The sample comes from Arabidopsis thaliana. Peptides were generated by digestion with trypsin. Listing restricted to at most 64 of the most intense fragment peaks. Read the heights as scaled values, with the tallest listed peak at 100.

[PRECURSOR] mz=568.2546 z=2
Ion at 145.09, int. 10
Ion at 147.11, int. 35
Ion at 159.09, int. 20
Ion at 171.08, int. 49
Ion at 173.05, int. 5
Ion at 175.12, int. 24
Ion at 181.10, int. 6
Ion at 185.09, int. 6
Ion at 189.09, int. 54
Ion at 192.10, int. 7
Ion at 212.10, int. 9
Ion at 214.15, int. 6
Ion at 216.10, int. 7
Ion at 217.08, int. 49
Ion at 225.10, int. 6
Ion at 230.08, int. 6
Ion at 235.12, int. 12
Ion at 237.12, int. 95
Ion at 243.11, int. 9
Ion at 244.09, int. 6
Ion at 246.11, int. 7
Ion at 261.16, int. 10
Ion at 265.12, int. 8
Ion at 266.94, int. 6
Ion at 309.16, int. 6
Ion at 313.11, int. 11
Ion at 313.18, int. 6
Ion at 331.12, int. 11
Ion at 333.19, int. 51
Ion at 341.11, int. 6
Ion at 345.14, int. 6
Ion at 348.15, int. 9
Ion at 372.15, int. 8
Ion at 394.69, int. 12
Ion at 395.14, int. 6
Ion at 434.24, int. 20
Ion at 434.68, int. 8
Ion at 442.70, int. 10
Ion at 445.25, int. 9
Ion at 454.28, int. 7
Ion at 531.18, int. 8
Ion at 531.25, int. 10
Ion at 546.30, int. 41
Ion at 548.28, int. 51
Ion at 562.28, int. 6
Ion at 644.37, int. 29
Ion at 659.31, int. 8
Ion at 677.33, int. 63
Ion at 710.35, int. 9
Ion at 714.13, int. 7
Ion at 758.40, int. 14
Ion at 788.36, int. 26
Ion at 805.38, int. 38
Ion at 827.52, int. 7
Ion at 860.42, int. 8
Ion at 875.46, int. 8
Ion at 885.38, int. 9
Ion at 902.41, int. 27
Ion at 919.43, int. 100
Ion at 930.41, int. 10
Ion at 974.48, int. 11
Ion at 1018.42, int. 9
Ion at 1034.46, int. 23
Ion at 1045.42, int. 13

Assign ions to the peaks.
{"y7": 919.43, "y5": 677.33, "a2": 189.09, "y2": 333.19, "y4": 548.28, "b2": 217.08, "y6": 805.38, "y1": 147.11, "y7-NH3": 902.41, "y6-NH3": 788.36, "y8": 1034.46, "imm(W)": 159.09, "y3": 434.24, "y6-NH3^2": 394.69, "b3-H2O": 313.11, "b3": 331.12, "y4-NH3": 531.25, "int NQ": 243.11, "y5-H2O": 659.31, "int NQE": 372.15, "int NT": 216.10, "int ENT": 345.14, "int EN": 244.09, "int DN": 230.08}

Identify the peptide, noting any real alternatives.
{"TDNQENTWK": "confident"}

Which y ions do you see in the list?
y1, y2, y3, y4, y5, y6, y7 and y8.